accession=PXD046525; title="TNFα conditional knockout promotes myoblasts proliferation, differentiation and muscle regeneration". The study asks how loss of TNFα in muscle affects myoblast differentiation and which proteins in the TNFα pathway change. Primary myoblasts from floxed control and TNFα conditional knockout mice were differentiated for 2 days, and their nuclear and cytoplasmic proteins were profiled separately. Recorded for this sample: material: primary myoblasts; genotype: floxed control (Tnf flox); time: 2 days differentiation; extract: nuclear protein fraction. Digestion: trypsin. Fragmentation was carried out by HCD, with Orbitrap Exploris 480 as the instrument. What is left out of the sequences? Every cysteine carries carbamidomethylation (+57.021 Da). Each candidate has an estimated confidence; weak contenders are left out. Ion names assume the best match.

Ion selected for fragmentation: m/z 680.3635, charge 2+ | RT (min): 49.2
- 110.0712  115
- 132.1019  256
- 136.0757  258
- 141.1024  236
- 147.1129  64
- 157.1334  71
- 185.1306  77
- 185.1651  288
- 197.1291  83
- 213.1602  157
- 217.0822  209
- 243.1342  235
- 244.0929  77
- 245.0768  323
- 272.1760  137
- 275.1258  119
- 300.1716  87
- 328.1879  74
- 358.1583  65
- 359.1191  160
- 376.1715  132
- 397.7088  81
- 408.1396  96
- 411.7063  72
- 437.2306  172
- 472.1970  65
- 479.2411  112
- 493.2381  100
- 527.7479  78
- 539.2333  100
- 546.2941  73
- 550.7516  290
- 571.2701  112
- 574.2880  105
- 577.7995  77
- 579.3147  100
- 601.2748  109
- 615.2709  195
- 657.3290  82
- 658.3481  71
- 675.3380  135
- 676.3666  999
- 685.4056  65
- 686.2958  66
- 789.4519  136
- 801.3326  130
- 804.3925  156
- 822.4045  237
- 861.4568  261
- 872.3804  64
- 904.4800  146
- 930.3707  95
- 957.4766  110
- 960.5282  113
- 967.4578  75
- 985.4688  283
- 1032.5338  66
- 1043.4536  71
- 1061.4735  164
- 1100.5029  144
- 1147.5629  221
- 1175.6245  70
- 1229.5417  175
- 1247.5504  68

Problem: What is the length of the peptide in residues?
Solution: 12 residues in total.

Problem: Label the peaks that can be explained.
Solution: 147.1129 y1; 579.3147 y5; 676.3666 y6; 789.4519 y7; 904.4800 y8; 1032.5338 y9; 1147.5629 y10; 574.2880 y10(2+); 213.1602 b2; 328.1879 b3; 571.2701 b5; 185.1651 a2; 359.1191 internal DQD

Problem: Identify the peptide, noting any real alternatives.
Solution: VLDQDIPPSFTK
How sure: 0.99
Other candidates: none found

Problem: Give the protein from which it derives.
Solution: Titin (Ttn, A2ASS6), residues 6118 to 6129.